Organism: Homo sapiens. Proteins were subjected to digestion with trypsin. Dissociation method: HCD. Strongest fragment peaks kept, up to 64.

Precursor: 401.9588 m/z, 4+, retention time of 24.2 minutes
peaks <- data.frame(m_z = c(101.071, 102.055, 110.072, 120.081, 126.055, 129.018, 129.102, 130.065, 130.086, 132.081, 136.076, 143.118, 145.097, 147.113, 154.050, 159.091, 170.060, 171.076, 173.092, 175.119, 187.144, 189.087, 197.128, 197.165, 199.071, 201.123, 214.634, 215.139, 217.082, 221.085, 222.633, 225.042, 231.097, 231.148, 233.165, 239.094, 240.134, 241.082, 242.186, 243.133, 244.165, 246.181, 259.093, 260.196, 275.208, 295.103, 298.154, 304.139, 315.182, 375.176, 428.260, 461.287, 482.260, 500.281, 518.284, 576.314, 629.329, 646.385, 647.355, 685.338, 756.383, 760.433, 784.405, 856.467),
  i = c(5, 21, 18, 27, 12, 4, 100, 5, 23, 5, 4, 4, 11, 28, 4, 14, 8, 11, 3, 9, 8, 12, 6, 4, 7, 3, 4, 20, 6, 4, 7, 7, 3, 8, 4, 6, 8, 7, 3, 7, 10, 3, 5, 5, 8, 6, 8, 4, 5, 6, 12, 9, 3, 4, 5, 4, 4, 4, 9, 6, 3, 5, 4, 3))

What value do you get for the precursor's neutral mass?
1603.806 Da, obtained as 4 × (m/z − 1.00728).

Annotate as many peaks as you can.
y1 +K: 147.113
y2 +K: 275.208
y3 +W: 461.287
y3^2: 231.148
y4 +D: 576.314
y5 +A: 647.355
y6 +L: 760.433
b2 +LE: 243.133
y1-H2O: 129.102
y1-NH3: 130.086
y3-NH3^2: 222.633
y8-H2O^2: 500.281
a2: 215.139
E immonium: 102.055
W immonium: 159.091

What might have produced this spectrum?
LESEEEKLADWKK - high, 99%